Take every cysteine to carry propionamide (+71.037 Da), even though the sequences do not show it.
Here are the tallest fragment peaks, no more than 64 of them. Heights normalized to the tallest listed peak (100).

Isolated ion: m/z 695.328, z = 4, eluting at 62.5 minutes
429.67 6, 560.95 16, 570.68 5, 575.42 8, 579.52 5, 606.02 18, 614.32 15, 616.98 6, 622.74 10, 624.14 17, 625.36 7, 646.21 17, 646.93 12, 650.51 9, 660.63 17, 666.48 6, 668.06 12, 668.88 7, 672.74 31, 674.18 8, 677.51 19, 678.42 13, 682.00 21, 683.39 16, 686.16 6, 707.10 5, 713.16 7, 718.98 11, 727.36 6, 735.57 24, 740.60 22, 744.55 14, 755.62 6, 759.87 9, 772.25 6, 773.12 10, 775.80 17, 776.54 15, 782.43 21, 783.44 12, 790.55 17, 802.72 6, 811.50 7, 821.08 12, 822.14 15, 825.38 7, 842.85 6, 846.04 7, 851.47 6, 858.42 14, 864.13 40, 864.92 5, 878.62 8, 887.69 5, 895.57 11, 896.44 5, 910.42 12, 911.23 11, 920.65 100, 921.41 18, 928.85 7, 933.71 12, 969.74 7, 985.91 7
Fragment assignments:
560.95 → y9++
614.32 → b5
650.51 → b12++
727.36 → b6
740.60 → y13++
744.55 → b14++
773.12 → b15++
775.80 → y14++
782.43 → y6
783.44 → y6 iso1
811.50 → y15++
895.57 → y7
896.44 → y7 iso1
Match: MSTYMLAEETAATSGNPQLSAWQYK (prob. 90%)
PTMs: none
Monoisotopic mass: 2777.2677 Da
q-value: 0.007
Order not fixed by the main ion series: M1-M5, A7-T10, T13-S14, P17-Q18, S20-K25

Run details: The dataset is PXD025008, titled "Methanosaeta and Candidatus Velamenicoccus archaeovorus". Conditions of this sample: run type: fraction series; organism: Methanosaeta and Candidatus Velamenicoccus archaeovorus (enrichment culture); material: cells; medium: methanogenic medium with limonene as carbon source; extract: 10 000 S pellet (10kS cells); fraction: gel slice 02. Protease used: trypsin. The instrument in this experiment was LTQ Orbitrap Velos; ions were fragmented by CID. MS2 resolution: low (0.5 m/z tolerance).